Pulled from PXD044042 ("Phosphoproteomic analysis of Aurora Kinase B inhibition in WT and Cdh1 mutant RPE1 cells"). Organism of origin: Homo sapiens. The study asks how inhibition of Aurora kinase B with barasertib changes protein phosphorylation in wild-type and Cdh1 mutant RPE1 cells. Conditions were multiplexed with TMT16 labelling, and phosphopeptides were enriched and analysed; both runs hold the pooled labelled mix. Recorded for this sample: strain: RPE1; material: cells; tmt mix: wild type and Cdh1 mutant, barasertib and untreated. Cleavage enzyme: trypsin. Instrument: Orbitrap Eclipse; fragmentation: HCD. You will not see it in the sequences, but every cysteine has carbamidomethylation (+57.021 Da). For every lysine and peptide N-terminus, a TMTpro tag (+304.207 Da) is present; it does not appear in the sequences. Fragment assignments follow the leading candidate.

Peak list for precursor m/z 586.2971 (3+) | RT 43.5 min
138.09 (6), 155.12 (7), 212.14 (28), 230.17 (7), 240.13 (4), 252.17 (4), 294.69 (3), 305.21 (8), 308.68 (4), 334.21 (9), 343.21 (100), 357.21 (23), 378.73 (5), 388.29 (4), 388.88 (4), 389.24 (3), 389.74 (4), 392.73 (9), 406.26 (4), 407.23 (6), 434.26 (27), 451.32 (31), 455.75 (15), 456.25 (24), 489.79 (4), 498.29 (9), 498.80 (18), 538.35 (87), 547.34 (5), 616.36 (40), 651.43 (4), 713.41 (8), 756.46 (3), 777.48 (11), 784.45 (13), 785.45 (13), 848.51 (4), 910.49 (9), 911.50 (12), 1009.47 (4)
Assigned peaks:
305.21: intact tag
389.24: y5-H3PO4 2+
406.26: a1
434.26: b1
451.32: y1
538.35: y2
547.34: b2
616.36: b3-H3PO4
651.43: y3
713.41: b4-H3PO4
777.48: y5-H3PO4
784.45: b5-H3PO4
785.45: b5-H3PO4 isotope
848.51: y6-H3PO4
Shortlist:
- ELS(ph)PAGS(ph)ISK | 99%
Elemental formula: C58[13C]14H125N13[15N]4O28P2; Calculated mass: 1755.8706 Da; Backbone bonds with an ion: 5 of 9; Protein: Poly(A)-specific ribonuclease PARN (PARN, O95453); Residues: 617-626; Species: Homo sapiens; Measured neutral mass: 1755.869 Da; Order not shown by the fragments: S3-S7